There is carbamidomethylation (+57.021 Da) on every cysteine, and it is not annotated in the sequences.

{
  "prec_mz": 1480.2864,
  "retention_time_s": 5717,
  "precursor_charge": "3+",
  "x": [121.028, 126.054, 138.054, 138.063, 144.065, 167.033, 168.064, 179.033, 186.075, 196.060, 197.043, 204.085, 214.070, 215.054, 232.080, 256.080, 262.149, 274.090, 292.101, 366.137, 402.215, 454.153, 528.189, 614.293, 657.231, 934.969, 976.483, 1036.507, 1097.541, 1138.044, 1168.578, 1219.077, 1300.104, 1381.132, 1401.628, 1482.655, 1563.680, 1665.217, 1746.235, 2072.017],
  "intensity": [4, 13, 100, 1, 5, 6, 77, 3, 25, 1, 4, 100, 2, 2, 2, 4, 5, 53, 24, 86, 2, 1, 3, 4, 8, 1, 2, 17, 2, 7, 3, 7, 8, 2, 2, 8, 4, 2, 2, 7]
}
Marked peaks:
262.15 → y2 +SR
402.22 → b3 +KLC
614.29 → b5 +PD
1097.54 → b9
1168.58 → b10 +A
138.05 → HexNAc fragment
144.07 → HexNAc fragment
168.06 → HexNAc-2H2O
186.08 → HexNAc-H2O
204.09 → HexNAc
274.09 → NeuAc-H2O
292.10 → NeuAc
366.14 → HexHexNAc
528.19 → Hex2HexNAc
657.23 → HexHexNAcNeuAc
934.97 → Y0 2+
1036.51 → Y1 2+
1138.04 → Y2 2+
1219.08 → Y3 2+
1300.10 → Y4 2+
1381.13 → Y5 2+
2072.02 → Y1
Ranking:
1. KLCPDCPLLAPLN(HexNAc5Hex6NeuAc2)DSR, probability 0.90
Formula: C177H292N30O96S2
Error: +1.0 ppm
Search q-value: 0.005
Source protein: Alpha-2-HS-glycoprotein (AHSG, P12763)
Protein positions: 144-159
Species: Bos taurus
Observed mass: 4437.837 Da

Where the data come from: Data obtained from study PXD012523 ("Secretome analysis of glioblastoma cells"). This sample is of Homo sapiens origin. Experimental condition: strain: LN308 glioblastoma cell line; material: conditioned medium (secretome); medium: serum-free DMEM; extract: ethanol-precipitated proteins, tryptic digest. The sample was digested using trypsin. The instrument in this experiment was Q Exactive; ions were fragmented by HCD.